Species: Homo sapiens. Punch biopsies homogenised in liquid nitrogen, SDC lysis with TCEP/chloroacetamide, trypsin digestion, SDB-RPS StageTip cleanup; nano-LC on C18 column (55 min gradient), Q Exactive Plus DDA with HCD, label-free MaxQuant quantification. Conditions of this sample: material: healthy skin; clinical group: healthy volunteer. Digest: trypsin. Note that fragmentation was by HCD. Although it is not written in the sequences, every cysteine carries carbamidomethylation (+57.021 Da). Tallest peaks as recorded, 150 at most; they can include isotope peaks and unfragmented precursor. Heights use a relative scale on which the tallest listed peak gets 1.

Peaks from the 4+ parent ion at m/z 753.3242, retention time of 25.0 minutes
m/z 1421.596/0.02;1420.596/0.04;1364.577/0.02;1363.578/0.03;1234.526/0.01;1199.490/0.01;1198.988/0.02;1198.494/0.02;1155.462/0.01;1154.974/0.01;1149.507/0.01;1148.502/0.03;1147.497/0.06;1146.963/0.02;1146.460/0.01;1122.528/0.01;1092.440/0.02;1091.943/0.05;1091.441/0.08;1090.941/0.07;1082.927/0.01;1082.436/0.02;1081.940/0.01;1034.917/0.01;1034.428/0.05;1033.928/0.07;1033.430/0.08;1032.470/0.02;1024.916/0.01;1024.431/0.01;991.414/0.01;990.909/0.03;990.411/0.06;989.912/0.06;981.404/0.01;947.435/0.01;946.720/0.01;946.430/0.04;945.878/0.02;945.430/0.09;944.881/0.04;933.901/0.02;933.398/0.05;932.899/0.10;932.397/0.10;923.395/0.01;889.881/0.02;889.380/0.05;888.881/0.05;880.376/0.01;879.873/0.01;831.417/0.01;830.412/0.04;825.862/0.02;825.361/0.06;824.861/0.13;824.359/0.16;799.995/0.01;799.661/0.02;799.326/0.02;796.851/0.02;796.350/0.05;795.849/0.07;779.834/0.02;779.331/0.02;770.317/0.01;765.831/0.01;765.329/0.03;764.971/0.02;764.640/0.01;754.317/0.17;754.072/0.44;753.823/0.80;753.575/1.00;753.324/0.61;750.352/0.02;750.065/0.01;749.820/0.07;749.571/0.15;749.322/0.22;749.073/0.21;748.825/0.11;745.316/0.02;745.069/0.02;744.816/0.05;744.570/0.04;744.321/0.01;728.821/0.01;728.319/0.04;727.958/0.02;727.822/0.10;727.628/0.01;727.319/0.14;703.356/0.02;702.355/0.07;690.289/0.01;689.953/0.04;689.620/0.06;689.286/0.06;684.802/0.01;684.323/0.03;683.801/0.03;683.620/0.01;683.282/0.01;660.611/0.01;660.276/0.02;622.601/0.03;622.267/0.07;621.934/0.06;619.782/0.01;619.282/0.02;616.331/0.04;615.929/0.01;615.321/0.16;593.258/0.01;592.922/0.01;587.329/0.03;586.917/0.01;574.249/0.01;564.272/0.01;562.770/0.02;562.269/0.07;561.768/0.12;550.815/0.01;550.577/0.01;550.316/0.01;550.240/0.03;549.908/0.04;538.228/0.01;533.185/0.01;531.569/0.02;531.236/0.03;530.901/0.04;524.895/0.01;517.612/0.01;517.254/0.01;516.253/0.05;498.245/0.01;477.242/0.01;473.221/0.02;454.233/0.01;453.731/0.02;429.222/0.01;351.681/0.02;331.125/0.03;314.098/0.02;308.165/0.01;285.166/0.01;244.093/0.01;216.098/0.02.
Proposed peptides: {"RQGSSVSQDSDSEGHSEDSERWSGSASR": "near certain, 99%"}
Mods: none | Error: -0.1 ppm | Matched intensity: 92% | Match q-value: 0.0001 | Protein: Filaggrin (FLG, P20930) | Protein's organism: Homo sapiens | Observed mass: 3009.268 Da
Identified fragments: 216.098 internal-SQ, 244.093 internal-QD, 285.166 b2+, 308.165 b6++, 331.125 internal-SQD, 351.681 b7++, 429.222 b4+, 453.731 y8++, 454.233 y8++ iso1, 473.221 b9++, 477.242 y5+, 498.245 b5-H2O+, 516.253 b5+, 517.254 b5+ iso1, 530.901 y14+++, 531.236 y14+++ iso1, 531.569 y14+++ iso2, 549.908 y15+++, 550.240 y15+++ iso1, 550.577 y15+++ iso2, 561.768 y10++, 562.269 y10++ iso1, 562.770 y10++ iso2, 564.272 y6+, 574.249 b11++, 587.329 a6+, 592.922 y16+++, 593.258 y16+++ iso1, 615.321 b6+, 619.282 y11++, 619.782 y11++ iso1, 621.934 y17+++, 622.267 y17+++ iso1, 622.601 y17+++ iso2, 660.276 y18+++, 660.611 y18+++ iso1, 683.801 y12++, 689.286 y19+++, 689.620 y19+++ iso1, 689.953 y19+++ iso2, 690.289 y19+++ iso3, 702.355 b7+, 703.356 b7+ iso1, 727.319 y13++, 727.628 y20+++, 727.822 y13++ iso1, 727.958 y20+++ iso1, 728.319 y13++ iso2, 728.821 y13++ iso3, 748.825 precursor-H2O++++, 749.073 precursor-NH3++++, 749.322 precursor-NH3++++ iso1, 749.571 precursor-NH3++++ iso2, 749.820 precursor-NH3++++ iso3, 750.352 y7+, 753.324 precursor++++, 753.575 precursor++++ iso1, 753.823 precursor++++ iso2, 754.072 precursor++++ iso3, 770.317 y21+++, 779.331 b15++, 779.834 b15++ iso1, 795.849 y14++, 796.350 y14++ iso1, 796.851 y14++ iso2, 799.326 y22+++, 799.661 y22+++ iso1, 799.995 y22+++ iso2, 824.359 y15++, 824.861 y15++ iso1, 825.361 y15++ iso2, 825.862 y15++ iso3, 830.412 b8+, 831.417 b8+ iso1, 879.873 y16-H2O++, 880.376 y16-H2O++ iso1, 888.881 y16++, 889.380 y16++ iso1, 889.881 y16++ iso2, 923.395 y17-H2O++, 932.397 y17++, 932.899 y17++ iso1, 933.398 y17++ iso2, 933.901 y17++ iso3, 944.881 b18++, 945.430 b9+, 946.430 b9+ iso1, 947.435 b9+ iso2, 981.404 y18-NH3++, 989.912 y18++, 990.411 y18++ iso1, 990.909 y18++ iso2, 991.414 y18++ iso3, 1024.916 y19-NH3++, 1032.470 b10+, 1033.430 y19++, 1033.928 y19++ iso1, 1034.428 y19++ iso2, 1081.940 y20-H2O++, 1082.436 y20-NH3++, 1090.941 y20++, 1091.441 y20++ iso1, 1091.943 y20++ iso2, 1092.440 y20++ iso3, 1122.528 y10+, 1146.460 y21-NH3++, 1146.963 y21-NH3++ iso1, 1147.497 b11+, 1148.502 b11+ iso1, 1149.507 b11+ iso2, 1154.974 y21++, 1198.494 y22++, 1198.988 y22++ iso1, 1199.490 y22++ iso2, 1234.526 b12+, 1363.578 b13+, 1364.577 b13+ iso1, 1420.596 b14+, 1421.596 b14+ iso1